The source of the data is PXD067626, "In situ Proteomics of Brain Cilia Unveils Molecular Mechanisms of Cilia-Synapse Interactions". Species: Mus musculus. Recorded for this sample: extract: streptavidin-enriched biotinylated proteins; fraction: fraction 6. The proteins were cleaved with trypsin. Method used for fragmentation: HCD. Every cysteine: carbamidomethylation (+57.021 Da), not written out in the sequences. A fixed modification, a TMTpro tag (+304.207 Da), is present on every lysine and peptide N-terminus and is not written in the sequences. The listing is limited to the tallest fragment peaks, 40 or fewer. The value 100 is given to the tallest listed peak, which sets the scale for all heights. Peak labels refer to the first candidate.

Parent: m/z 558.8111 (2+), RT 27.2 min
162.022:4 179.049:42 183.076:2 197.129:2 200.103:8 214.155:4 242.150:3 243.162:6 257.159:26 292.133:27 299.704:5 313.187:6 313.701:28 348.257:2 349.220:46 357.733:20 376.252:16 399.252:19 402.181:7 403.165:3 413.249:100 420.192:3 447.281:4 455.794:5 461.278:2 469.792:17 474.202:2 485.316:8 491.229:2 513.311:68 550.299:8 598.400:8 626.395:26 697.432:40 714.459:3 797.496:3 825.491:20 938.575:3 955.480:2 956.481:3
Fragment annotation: 179.049 = y1 +C, 292.133 = y2 +L, 420.192 = y3 +Q, 491.229 = y4 +A, 376.252 = b1 +A, 513.311 = b2 +H, 626.395 = b3 +I, 697.432 = b4 +A, 349.220 = b4^2, 825.491 = b5 +Q, 413.249 = b5^2, 938.575 = b6 +L, 469.792 = b6^2, 402.181 = y3-H2O, 403.165 = y3-NH3, 474.202 = y4-NH3, 461.278 = b6-NH3^2, 348.257 = a1, 485.316 = a2, 598.400 = a3, 797.496 = a5, 550.299 = parent-NH3^2, 200.103 = internal AQ, 214.155 = internal QL-CO, 242.150 = internal QL, 313.187 = internal IAQ
Best match: AHIAQLC
Confidence in the match: 0.99
Modified residues: only the fixed ones | Molecular formula: C42[13C]7H82N12[15N]2O13S | Monoisotopic mass: 1115.6082 Da | Error: -0.5 ppm | Intensity explained: 79% | Bonds covered: 6 of 6 | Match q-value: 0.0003 | Measured neutral mass: 1115.608 Da | Cleavage: one end was not made by the enzyme | Order not shown by the fragments: none